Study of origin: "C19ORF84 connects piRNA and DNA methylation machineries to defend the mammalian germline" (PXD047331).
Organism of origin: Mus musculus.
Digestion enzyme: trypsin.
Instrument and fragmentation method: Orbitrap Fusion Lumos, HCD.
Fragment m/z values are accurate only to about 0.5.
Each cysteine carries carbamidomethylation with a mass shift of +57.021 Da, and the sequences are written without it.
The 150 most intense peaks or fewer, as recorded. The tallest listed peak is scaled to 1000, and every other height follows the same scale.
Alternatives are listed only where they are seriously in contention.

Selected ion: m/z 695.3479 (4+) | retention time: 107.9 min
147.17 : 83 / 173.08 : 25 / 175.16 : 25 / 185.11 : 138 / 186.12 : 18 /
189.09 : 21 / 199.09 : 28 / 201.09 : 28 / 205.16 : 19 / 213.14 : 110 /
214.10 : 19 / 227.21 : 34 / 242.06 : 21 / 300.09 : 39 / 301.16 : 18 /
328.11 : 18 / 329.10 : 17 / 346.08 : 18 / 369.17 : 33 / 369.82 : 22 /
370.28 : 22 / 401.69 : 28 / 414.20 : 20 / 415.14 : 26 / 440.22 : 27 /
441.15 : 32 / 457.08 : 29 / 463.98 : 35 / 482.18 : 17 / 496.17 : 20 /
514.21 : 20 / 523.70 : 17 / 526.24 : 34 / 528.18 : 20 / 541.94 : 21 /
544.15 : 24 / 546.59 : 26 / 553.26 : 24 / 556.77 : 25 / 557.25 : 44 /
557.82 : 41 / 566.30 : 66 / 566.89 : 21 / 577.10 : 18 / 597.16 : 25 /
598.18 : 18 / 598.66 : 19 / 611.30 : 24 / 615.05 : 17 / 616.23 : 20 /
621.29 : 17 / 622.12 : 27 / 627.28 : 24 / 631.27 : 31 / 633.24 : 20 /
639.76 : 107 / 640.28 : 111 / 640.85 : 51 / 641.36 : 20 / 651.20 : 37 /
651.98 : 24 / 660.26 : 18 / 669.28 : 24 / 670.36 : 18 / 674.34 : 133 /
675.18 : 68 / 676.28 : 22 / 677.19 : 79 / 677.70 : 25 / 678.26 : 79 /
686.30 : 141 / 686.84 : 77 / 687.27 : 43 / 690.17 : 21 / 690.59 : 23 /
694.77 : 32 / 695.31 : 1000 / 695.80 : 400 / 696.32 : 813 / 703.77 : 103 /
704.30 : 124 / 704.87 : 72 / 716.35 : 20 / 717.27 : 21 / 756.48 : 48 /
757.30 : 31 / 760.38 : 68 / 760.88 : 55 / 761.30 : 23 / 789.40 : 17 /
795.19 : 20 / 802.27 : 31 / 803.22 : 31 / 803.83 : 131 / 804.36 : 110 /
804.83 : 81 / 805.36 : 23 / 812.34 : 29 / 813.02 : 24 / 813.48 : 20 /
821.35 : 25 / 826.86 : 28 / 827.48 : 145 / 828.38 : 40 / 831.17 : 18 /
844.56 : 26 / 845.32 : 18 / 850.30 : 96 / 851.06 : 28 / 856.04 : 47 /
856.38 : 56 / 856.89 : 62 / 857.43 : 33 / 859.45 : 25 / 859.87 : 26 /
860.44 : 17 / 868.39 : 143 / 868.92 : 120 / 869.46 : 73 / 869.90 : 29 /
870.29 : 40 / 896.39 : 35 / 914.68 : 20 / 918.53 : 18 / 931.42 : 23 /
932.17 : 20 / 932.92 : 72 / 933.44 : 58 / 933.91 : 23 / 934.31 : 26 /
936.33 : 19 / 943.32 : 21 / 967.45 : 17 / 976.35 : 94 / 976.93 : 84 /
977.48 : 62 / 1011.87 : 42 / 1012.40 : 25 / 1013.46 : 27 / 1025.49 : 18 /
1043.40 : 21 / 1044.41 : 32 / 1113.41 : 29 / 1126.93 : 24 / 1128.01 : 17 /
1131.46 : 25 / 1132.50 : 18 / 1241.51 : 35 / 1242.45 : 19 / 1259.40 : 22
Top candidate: LVSPETEASEESLQFSLEKPTTAER (firm, 99%)
Modified residues: none
Elemental formula: C119H192N30O46
Intensity explained: 21%
Observed mass: 2777.362 Da
Order not shown by the fragments: L1-V2, P4-E5, Q14-F15, S16-L17, E18-K19, T21-E24
Labelled peaks:
175.16,y1
185.11,a2
213.14,b2
300.09,b3
526.24,b5
577.10,y5
627.28,b6
674.34,y6
675.18,y6 13C
686.84,b13^2+
704.30,y12^2+
756.48,b7
760.38,y13^2+
803.83,y14^2+
827.48,b8
828.38,b8 13C
856.38,y23^3+
868.92,y15^2+
896.39,b9-H2O
931.42,y8
932.92,y16^2+
976.35,y17^2+
1025.49,b10-H2O
1043.40,b10
1131.46,y10
1132.50,y10 13C